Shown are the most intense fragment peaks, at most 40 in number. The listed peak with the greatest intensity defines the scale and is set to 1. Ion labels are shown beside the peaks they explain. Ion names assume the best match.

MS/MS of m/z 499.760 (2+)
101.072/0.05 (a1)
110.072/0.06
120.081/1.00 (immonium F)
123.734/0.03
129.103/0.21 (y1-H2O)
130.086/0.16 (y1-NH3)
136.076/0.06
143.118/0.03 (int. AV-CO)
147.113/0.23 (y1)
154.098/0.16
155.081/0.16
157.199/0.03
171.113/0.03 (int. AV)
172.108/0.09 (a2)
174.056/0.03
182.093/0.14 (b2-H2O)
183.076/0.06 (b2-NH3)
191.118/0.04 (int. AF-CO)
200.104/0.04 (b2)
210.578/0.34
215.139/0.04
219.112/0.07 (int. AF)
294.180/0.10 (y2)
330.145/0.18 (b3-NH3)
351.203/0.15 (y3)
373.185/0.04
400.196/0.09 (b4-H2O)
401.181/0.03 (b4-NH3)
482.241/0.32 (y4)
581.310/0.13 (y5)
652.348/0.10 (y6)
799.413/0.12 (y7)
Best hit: QAFAVMGFK
Confidence: 99%
Alternatives: none in contention
Mods: none
Elemental formula: C47H71N11O11S
Calculated monoisotopic mass: 997.5055 Da
Share of listed intensity explained: 78%
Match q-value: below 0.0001
Protein's organism: Bacillus subtilis
Observed mass: 997.505 Da
Order taken from the database: Q1-A2

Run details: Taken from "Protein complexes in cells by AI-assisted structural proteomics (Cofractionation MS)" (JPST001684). Sample origin: Bacillus subtilis subsp. subtilis str. 168. Recorded for this sample: strain: 168. Enzymatic digestion was performed using trypsin. For these measurements the instrument was Q Exactive.